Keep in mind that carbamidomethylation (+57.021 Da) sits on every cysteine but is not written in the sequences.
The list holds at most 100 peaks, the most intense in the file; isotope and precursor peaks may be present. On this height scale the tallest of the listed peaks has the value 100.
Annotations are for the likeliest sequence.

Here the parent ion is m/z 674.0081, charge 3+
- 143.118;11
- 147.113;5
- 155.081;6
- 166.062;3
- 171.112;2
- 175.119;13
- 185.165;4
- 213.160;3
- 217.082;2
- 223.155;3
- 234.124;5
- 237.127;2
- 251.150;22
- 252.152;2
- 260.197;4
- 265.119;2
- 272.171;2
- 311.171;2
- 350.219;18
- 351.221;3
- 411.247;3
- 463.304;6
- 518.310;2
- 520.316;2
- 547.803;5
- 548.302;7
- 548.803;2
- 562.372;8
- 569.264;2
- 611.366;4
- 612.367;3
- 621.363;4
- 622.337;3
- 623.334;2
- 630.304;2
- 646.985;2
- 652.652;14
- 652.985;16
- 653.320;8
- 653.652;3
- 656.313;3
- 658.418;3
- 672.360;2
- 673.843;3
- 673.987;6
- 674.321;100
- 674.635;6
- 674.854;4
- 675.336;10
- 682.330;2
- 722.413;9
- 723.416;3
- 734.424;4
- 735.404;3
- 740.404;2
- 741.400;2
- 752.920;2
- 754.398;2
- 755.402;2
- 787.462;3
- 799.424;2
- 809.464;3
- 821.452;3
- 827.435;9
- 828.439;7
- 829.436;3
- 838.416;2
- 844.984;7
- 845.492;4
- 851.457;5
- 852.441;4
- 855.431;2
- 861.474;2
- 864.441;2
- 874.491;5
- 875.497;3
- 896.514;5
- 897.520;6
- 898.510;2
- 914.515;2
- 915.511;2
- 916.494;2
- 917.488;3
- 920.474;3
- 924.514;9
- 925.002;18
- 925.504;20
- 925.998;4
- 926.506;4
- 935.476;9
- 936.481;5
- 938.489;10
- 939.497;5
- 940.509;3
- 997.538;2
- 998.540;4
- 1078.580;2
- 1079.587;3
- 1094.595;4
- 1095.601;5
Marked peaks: 147.113 (y1), 223.155 (a2), 251.150 (b2), 252.152 (b2 13C), 260.197 (y2), 350.219 (b3), 351.221 (b3 13C), 463.304 (b4), 520.316 (y4), 562.372 (b5), 621.363 (y5), 658.418 (y6-CH4SO), 722.413 (y6), 723.416 (y6 13C), 734.424 (b7), 787.462 (y7-CH4SO), 821.452 (b8), 851.457 (y7), 874.491 (y8-CH4SO), 875.497 (y8-CH4SO 13C), 917.488 (b9-H2O), 920.474 (y8-H2O), 938.489 (y8), 939.497 (y8 13C), 940.509 (y8 13C2)
Peptide call: LHVIVGDSNM(ox)SETTM(ox)LLK
Probability: 0.99
Runners-up: none in contention
Theoretical neutral mass: 2019.0017 Da; Error: +0.4 ppm; Explained intensity: 24%; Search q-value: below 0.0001; Protein match: Pup--protein ligase (pafA, Q0RLT2); Protein's organism: Frankia alni; Observed mass: 2019.002 Da
Likely also present: GICALRPGVPGLSETVHVR [z=3] - 171.112 (b2), 175.119 (y1), 411.247 (y3), 611.366 (y5), 740.404 (y6), 827.435 (y7), 924.514 (b9), 997.538 (y9), 1078.580 (b11), 1094.595 (y10)

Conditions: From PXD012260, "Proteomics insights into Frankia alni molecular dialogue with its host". Sample species: Frankia alni ACN14a. Recorded for this sample: strain: ACN14a. Digest: trypsin. The spectra were recorded on Q Exactive.